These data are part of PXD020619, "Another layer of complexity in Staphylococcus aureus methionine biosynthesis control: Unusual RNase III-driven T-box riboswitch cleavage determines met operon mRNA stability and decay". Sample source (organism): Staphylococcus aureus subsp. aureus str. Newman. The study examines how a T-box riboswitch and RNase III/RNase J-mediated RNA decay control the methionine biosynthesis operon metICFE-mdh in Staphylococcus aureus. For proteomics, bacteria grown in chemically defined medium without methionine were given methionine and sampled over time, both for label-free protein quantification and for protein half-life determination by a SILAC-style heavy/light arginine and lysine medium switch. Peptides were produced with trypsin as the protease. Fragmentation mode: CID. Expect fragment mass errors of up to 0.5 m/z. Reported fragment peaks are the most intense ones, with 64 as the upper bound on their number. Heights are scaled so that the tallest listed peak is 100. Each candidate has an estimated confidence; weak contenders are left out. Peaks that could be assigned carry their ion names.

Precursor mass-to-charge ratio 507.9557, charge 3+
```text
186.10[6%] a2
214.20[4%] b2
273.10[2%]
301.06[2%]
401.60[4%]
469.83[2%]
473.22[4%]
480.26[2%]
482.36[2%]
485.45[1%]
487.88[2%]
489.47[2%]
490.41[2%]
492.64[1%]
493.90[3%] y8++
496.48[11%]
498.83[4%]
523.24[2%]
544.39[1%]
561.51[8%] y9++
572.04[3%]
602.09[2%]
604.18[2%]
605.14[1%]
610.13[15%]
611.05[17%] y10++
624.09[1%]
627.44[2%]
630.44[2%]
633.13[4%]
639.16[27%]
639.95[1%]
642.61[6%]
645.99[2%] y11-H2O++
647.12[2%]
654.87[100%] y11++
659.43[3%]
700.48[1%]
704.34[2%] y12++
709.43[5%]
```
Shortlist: {"NVSVK[Label:13C(6)15N(2)]VDEVEFIK[Label:13C(6)15N(2)]": "99%"}
Chemical formula: C56[13C]12H112N12[15N]4O22
Share of listed intensity explained: 54%
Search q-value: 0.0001
Neutral mass: 1520.845 Da
Residues whose order the peaks leave open: V6-K13